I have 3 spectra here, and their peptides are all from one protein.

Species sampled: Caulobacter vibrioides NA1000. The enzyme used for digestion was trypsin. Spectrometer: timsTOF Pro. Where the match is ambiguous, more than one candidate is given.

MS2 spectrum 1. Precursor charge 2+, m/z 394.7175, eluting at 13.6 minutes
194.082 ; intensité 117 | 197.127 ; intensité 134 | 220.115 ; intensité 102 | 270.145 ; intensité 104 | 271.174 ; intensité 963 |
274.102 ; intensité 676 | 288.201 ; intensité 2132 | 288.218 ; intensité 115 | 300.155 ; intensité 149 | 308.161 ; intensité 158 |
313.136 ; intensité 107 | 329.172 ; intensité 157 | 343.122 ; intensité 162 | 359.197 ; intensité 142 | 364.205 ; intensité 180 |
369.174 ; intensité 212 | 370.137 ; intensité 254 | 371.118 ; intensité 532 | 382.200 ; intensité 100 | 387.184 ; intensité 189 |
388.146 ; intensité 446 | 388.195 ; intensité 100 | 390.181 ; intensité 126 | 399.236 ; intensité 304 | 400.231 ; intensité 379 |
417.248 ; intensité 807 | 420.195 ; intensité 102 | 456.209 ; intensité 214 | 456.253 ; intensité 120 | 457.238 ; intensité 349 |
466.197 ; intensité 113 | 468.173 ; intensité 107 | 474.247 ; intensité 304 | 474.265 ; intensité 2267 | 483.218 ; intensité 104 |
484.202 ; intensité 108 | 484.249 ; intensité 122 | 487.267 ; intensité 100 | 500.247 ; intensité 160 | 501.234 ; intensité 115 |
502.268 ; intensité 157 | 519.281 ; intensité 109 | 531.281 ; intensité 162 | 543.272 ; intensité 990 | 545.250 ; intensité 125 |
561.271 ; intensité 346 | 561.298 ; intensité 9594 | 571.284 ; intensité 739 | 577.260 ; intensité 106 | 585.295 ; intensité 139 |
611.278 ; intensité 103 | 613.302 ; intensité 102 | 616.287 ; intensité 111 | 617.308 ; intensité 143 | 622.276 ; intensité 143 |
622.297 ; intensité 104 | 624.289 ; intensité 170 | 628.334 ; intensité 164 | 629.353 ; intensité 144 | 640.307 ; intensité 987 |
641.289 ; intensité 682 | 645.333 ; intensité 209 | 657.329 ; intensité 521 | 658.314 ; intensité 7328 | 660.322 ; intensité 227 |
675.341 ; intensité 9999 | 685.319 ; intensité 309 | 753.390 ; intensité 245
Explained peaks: 288.20 (y2+), 417.25 (y3+), 474.27 (y4+), 561.30 (y5+), 675.34 (y6+), 501.23 (b5+), 271.17 (y2-NH3+), 399.24 (y3-H2O+), 456.25 (y4-H2O+), 457.24 (y4-NH3+), 657.33 (y6-H2O+), 658.31 (y6-NH3+), 329.17 (y6-H2O++), 483.22 (b5-H2O+), 484.20 (b5-NH3+), 274.10 (SGE internal), 300.16 (GEL internal), 387.18 (SGEL internal), 388.15 (NSGE internal)
Proposed sequence: LNSGELR
Match confidence: near certain, 99%

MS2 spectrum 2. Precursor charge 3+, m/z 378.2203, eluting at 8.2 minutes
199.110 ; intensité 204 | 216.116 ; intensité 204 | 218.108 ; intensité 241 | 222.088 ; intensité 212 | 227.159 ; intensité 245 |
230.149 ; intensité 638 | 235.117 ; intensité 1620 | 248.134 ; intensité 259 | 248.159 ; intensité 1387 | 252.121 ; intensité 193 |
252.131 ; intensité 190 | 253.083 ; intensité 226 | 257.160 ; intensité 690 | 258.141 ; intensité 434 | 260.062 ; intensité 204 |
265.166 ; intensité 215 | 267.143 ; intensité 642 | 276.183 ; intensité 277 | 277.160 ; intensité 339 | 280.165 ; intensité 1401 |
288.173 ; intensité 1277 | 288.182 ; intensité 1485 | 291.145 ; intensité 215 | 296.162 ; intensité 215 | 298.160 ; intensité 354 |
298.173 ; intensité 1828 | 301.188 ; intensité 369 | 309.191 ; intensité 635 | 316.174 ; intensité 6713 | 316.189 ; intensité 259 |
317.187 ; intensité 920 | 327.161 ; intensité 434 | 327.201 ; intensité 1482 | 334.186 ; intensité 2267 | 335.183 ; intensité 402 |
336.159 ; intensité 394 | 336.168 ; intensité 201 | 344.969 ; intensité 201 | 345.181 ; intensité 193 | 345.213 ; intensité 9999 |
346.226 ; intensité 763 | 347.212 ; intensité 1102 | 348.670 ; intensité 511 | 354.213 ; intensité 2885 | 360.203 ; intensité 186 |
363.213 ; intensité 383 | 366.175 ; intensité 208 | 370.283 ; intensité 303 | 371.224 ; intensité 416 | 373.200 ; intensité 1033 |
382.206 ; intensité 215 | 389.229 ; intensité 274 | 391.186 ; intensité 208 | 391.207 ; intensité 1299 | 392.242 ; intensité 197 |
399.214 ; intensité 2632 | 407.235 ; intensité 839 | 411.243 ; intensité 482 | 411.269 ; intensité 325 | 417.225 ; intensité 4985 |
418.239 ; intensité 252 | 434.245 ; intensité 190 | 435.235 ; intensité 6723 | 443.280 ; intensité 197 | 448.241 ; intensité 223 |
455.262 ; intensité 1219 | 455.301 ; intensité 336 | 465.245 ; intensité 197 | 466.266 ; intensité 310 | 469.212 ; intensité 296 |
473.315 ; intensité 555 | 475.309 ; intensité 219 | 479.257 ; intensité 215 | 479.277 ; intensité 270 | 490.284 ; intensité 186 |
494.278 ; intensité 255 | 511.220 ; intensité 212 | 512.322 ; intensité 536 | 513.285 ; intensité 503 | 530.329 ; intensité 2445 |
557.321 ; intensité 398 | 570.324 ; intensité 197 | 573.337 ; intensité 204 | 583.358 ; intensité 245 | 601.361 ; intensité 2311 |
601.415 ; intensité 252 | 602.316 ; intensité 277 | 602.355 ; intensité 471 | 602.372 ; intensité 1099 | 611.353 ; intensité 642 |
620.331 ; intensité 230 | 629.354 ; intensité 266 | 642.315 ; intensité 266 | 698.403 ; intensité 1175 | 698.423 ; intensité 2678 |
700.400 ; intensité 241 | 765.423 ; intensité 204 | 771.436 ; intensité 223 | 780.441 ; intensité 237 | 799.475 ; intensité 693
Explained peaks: 248.16 (y2+), 345.21 (y3+), 473.32 (y4+), 530.33 (y5+), 601.36 (y6+), 301.19 (y6++), 698.42 (y7+), 799.48 (y8+), 235.12 (b2+), 334.19 (b3+), 435.24 (b4+), 230.15 (y2-H2O+), 327.20 (y3-H2O+), 455.30 (y4-H2O+), 512.32 (y5-H2O+), 257.16 (y5-NH3++), 583.36 (y6-H2O+), 316.17 (b3-H2O+), 417.23 (b4-H2O+), 434.25 (b9-H2O++), 280.17 (PVT-H2O internal), 298.17 (PVT internal), 354.21 (PAGK internal), 466.27 (PVTPA internal)
Proposed sequence: HPVTPAGKPTK
Match confidence: near certain, 99%

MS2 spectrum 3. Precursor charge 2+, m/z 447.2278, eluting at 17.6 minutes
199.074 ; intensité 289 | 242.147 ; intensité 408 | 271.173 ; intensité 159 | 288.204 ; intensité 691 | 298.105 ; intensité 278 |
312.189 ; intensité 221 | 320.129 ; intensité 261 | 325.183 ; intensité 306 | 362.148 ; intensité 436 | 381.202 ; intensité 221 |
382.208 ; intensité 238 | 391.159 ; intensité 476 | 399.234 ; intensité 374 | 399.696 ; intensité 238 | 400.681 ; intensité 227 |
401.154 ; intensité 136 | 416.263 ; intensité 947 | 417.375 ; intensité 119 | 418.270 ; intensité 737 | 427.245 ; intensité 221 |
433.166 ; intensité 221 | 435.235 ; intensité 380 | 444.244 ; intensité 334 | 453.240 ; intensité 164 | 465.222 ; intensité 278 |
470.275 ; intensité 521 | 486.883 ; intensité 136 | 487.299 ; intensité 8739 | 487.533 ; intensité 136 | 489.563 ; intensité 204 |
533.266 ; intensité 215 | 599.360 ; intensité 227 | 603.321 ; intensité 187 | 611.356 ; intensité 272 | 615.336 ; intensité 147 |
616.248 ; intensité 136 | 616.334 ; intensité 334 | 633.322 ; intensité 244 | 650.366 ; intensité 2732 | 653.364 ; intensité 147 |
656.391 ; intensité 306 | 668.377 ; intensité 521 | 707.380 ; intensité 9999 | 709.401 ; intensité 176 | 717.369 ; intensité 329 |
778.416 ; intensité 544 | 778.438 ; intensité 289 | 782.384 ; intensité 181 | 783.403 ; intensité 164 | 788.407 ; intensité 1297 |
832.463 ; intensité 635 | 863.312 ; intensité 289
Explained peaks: 288.20 (y2+), 416.26 (y3+), 487.30 (y4+), 650.37 (y5+), 707.38 (y6+), 778.42 (y7+), 271.17 (y2-NH3+), 399.23 (y3-NH3+), 470.28 (y4-NH3+), 381.20 (y7-NH3++)
Proposed sequence: DAGYAQIR
Match confidence: near certain, 99%

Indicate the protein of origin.
Large ribosomal subunit protein uL2 (rplB, B8H4D7).

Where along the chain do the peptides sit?
DAGYAQIR (168-175), LNSGELR (176-182), HPVTPAGKPTK (244-254).

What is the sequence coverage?
26 of 279 residues, which is 9%.